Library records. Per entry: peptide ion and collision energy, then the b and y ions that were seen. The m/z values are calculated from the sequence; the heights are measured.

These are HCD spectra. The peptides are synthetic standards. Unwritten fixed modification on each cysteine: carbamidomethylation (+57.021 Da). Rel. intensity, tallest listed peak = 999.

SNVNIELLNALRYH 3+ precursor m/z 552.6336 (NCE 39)
156.077,370 <y1>
202.082,999 <b2>
301.151,70 <b3>
319.140,120 <y2>
330.185,20 <y5++>
387.206,40 <y6++>
415.194,30 <b4>
443.748,50 <y7++>
475.241,130 <y3>
500.290,30 <y8++>
528.278,20 <b5>
564.812,30 <y9++>
588.325,190 <y4>
621.354,20 <y10++>
659.362,250 <y5>
678.375,10 <y11++>
773.405,669 <y6>
886.489,410 <y7>
999.573,250 <y8>
1128.616,240 <y9>
1241.700,30 <y10>

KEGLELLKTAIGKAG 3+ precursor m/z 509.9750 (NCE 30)
147.076,586 <y2>
258.145,103 <b2>
275.171,207 <y3>
309.184,103 <y7++>
332.193,620 <y4>
373.232,379 <y8++>
428.250,103 <b4>
429.774,69 <y9++>
445.277,586 <y5>
486.316,138 <y10++>
506.806,310 <b9++>
516.314,620 <y6>
542.324,413 <b10++>
550.837,69 <y11++>
557.293,344 <b5>
598.866,207 <b11++>
617.362,999 <y7>
627.377,276 <b12++>
635.890,827 <y13++>
670.377,586 <b6>
691.424,551 <b13++>
700.411,620 <y14++>
745.457,310 <y8>
783.461,758 <b7>
858.541,103 <y9>
911.556,207 <b8>

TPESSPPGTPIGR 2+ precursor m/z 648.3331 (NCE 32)
175.119,20 <y1>
199.108,200 <b2>
232.140,20 <y2>
328.150,140 <b3>
349.203,40 <y7++>
397.730,380 <y8++>
415.182,80 <b4>
442.277,110 <y4>
502.214,100 <b5>
543.325,10 <y5>
597.809,150 <y12++>
600.346,60 <y6>
697.399,280 <y7>
794.452,999 <y8>
881.484,230 <y9>
968.516,290 <y10>
1097.559,150 <y11>

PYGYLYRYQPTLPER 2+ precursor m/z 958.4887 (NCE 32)
175.119,999 <y1>
401.214,333 <y3>
712.399,666 <y6>
1003.521,333 <y8>

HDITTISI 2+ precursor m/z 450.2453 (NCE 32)
110.071,350 <imm(H)>
132.102,859 <y1>
219.134,999 <y2>
253.093,589 <b2>
366.177,420 <b3>
384.698,60 <b7++>
467.225,150 <b4>
568.273,480 <b5>
681.357,130 <b6>
768.389,50 <b7>

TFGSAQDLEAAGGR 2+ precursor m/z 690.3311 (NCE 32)
175.119,60 <y1>
232.140,50 <y2>
249.123,529 <b2>
289.162,240 <y3>
306.145,210 <b3>
360.199,230 <y4>
393.177,70 <b4>
431.236,460 <y5>
458.728,30 <y9++>
464.214,40 <b5>
560.279,440 <y6>
592.273,20 <b6>
639.807,30 <y13++>
673.363,539 <y7>
788.390,639 <y8>
916.448,470 <y9>
987.485,380 <y10>
1074.517,230 <y11>
1131.539,999 <y12>
1278.607,20 <y13>

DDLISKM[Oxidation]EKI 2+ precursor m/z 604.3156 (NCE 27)
132.102,50 <y1>
231.061,190 <b2>
260.197,120 <y2>
344.145,999 <b3>
376.205,30 <y6++>
389.239,30 <y3>
432.747,170 <y7++>
457.229,200 <b4>
489.289,490 <y8++>
536.275,90 <y4>
538.768,180 <b9++>
544.261,60 <b5>
546.802,230 <y9++>
664.370,120 <y5>
672.356,20 <b6>
751.402,799 <y6>
819.392,20 <b7>
864.486,320 <y7>
948.434,130 <b8>
977.570,40 <y8>
1076.529,30 <b9>